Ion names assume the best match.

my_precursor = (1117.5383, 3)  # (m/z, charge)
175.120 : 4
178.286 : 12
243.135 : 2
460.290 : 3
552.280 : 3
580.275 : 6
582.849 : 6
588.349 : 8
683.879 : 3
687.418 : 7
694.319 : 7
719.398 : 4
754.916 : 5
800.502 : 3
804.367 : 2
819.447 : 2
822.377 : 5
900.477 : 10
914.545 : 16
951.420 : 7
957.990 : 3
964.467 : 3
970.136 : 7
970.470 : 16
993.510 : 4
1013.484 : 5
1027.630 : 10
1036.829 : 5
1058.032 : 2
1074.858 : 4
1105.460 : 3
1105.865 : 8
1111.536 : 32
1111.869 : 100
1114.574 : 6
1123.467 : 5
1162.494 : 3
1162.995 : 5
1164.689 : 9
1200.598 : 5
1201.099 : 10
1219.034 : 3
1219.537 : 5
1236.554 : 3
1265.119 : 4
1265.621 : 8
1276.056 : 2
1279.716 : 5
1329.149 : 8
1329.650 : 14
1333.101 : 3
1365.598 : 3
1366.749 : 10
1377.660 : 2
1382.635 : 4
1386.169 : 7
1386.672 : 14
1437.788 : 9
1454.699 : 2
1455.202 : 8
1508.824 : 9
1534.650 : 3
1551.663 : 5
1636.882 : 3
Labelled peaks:
175.120	y1
460.290	y4
588.349	y5
687.418	y6
800.502	y7
914.545	y8
1027.630	y9
1164.689	y10
582.849	y10(2+)
1279.716	y11
1366.749	y12
683.879	y12(2+)
1437.788	y13
719.398	y13(2+)
1508.824	y14
754.916	y14(2+)
1636.882	y15
900.477	y16(2+)
957.990	y17(2+)
993.510	y18(2+)
1058.032	y19(2+)
1114.574	y20(2+)
1200.598	y22(2+)
1265.119	y23(2+)
1329.149	y25(2+)
1386.169	y26(2+)
1454.699	y27(2+)
1036.829	y29(3+)
243.135	b2
580.275	b5
694.319	b6
822.377	b8
951.420	b9
1123.467	b11
1236.554	b12
1365.598	b13
1551.663	b15
1162.494	b22(2+)
1219.034	b23(2+)
1276.056	b24(2+)
1377.660	y26-NH3(2+)
804.367	b8-H2O
1105.460	b11-H2O
1219.537	b12-NH3
552.280	a5
1111.536	precursor-H2O(3+)
1111.869	precursor-NH3(3+)
1162.995	b22(2+)+i
1201.099	y22(2+)+i
1265.621	y23(2+)+i
1329.650	y25(2+)+i
1386.672	y26(2+)+i
1455.202	y27(2+)+i
Proposed peptides:
1. ELAEHNGAEGDLEADYQAASDHLNLVQTALR	confident
Modifications: none | Elemental formula: C141H220N42O53 | Mass error: +3.6 ppm | Backbone bonds with an ion: 24 of 30 | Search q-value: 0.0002 | From protein: Chromosome partition protein MukB (mukB, Q8XDG0) | Residues whose order the peaks leave open: E1-L2, A3-E4, G7-A8, G10-D11, T28-L30

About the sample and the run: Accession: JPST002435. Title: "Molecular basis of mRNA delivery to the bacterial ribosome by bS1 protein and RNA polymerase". The material is from Escherichia coli. Experimental condition: fraction: peptide SEC fraction 6. The digestion used trypsin. Data were collected with HCD fragmentation on Orbitrap Fusion Lumos.